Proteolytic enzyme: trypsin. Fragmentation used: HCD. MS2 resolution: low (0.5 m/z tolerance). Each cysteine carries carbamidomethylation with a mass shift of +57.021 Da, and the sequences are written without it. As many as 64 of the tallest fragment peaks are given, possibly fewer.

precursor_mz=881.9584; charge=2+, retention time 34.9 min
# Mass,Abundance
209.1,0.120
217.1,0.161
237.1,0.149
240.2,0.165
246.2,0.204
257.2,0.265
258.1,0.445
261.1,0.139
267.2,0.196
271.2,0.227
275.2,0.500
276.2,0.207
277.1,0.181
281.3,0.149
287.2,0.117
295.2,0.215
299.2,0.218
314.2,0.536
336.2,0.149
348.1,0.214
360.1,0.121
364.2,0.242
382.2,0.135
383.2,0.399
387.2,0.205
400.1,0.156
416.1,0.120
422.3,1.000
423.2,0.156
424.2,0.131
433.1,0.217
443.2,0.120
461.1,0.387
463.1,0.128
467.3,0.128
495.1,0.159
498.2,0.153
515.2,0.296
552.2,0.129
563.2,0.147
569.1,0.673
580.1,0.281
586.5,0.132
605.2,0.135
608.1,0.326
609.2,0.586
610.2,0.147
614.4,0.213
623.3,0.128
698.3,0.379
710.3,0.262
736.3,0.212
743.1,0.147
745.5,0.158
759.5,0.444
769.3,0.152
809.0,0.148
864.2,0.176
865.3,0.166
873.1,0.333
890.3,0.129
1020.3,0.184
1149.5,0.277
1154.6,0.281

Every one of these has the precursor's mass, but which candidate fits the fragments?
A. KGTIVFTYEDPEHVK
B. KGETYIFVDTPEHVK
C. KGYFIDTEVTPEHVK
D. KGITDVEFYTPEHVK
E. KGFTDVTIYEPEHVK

Pick D, KGITDVEFYTPEHVK. Matching b and y ions: 8 for A, 9 for B, 7 for C, 16 for D and 7 for E.

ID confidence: very high
Identified fragments:
246.2,y2
383.2,y3
609.2,y5
710.3,y6
1149.5,y9
299.2,b3
400.1,b4
515.2,b5
614.4,b6
1154.6,b10
759.5,b13^2
281.3,b3-H2O
382.2,b4-H2O
498.2,b5-NH3
271.2,a3
809.0,b14^2 or y14-H2O^2
873.1,precursor-H2O^2
610.2,y5 isotope